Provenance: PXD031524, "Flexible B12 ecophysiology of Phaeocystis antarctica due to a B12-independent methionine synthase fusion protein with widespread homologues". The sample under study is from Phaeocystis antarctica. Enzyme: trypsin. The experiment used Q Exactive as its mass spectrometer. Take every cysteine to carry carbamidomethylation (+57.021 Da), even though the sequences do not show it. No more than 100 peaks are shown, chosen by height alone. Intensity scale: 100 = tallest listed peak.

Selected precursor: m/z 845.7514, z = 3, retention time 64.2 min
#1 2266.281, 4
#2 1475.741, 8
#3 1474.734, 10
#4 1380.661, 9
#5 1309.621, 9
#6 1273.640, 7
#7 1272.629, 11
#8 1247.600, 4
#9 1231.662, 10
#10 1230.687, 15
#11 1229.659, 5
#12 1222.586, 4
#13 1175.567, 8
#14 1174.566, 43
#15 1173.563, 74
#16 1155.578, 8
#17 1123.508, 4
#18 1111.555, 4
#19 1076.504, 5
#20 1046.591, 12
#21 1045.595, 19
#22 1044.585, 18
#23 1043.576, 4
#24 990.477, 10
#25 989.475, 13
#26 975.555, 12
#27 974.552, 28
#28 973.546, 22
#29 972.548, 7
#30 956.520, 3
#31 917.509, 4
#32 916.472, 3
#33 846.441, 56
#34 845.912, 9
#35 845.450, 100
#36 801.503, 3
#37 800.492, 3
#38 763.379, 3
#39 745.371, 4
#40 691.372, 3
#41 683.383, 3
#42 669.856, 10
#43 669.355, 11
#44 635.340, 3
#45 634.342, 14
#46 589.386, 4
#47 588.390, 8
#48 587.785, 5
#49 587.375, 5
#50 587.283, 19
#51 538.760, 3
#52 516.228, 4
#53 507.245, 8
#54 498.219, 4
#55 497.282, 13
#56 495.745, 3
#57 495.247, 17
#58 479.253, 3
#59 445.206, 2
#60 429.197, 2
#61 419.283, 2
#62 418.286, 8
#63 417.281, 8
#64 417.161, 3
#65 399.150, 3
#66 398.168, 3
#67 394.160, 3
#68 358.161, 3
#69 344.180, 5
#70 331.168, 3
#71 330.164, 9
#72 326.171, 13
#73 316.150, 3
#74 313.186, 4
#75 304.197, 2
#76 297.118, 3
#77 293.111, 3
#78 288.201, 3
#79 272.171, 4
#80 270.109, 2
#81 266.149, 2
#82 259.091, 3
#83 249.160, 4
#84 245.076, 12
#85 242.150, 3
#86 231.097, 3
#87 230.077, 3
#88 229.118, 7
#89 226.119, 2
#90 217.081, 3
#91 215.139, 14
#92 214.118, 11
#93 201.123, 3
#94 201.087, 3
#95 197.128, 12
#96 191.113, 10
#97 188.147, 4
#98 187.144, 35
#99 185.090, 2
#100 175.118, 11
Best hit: LTEYIQSAEEVVPSPEEHPQPR [99%]
Molecular formula: C111H171N29O39
Calculated mass: 2534.2289 Da
Error: +1.4 ppm
Matched intensity: 42%
Bonds covered: 12 of 21
Source protein: Uncharacterized protein (PANT1444_LOCUS4000, A0A7S0HA35)
Position in protein: 63-84
Species: Phaeocystis antarctica
Precursor neutral mass: 2534.232 Da
What each peak is: y10 1173.563, y10 iso1 1174.566, a2 187.144, y10++ 587.283, y8++ 495.247, y5 634.342, b2 215.139, y8 989.475, y4 497.282, b3-H2O 326.171, b2-H2O 197.128, y11 1272.629, y1 175.118, y8 iso1 990.477, y10 iso2 1175.567, b4 507.245, int. EV 229.118, y11 iso1 1273.640, y10++ iso1 587.785, b3 344.180, y9 1076.504, a2 iso1 188.147, y6-H2O 745.371, y2 272.171, y9++ 538.760, int. IQ 242.150, int. TE 231.097, y8++ iso1 495.745, y6 763.379, y5 iso1 635.340, int. EEV 358.161, int. TEY 394.160, int. EV-CO 201.123, int. SAEE 417.161, int. EY 293.111, int. EE 259.091, int. AE 201.087, int. PS 185.090, int. AEEV 429.197, int. PQ 226.119